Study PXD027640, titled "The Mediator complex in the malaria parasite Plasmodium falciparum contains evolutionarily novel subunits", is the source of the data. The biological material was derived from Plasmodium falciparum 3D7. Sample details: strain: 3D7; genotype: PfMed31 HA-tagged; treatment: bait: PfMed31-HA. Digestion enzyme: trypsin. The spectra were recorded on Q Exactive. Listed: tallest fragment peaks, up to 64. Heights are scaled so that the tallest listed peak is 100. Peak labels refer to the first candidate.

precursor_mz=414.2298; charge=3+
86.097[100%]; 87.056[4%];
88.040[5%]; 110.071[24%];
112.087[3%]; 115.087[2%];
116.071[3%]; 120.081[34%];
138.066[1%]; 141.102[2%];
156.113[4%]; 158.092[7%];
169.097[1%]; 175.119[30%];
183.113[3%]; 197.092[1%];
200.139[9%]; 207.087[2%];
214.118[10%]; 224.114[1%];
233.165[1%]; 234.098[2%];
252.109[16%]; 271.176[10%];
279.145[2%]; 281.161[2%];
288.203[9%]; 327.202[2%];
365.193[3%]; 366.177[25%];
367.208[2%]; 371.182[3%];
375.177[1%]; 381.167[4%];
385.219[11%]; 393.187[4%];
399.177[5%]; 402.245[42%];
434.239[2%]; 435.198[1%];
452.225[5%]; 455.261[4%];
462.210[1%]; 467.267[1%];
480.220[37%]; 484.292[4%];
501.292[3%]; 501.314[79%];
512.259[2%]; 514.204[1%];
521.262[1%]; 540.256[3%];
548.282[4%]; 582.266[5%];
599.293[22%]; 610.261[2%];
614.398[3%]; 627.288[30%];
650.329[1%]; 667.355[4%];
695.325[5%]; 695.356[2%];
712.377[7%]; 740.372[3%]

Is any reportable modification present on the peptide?
No modifications to list.

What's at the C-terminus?
It is arginine (R).

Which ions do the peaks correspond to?
y1 +R (175.119), y2 +L (288.203), y3 +N (402.245), y4 +V (501.314), y5 +I (614.398), b3 +DIH (366.177), b4 +N (480.220), b5 +F (627.288), b6 +I (740.372), y1-17 (158.092), y2-17 (271.176), y3-17 (385.219), y4-17 (484.292), b4-18 (462.210), b5-17 (610.261), a1 (88.040), a4 (452.225), a5 (599.293), a6 (712.377), internal VN (214.118), internal HN-28 (224.114), internal HN (252.109), internal IVN (327.202), internal IHN (365.193), internal HNF (399.177), internal IHNF (512.259), immonium L/I (86.097), immonium N (87.056), immonium H (110.071), immonium R-17 (112.087), immonium F (120.081)

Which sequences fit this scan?
DIHNFIVNLR, 99%

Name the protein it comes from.
Exoribonuclease, putative (PF3D7_1337300, A0A5K1K8K9), residues 59 to 68.

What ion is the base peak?
Identity of m/z 86.097: immonium L/I - the immonium ion of leucine or isoleucine.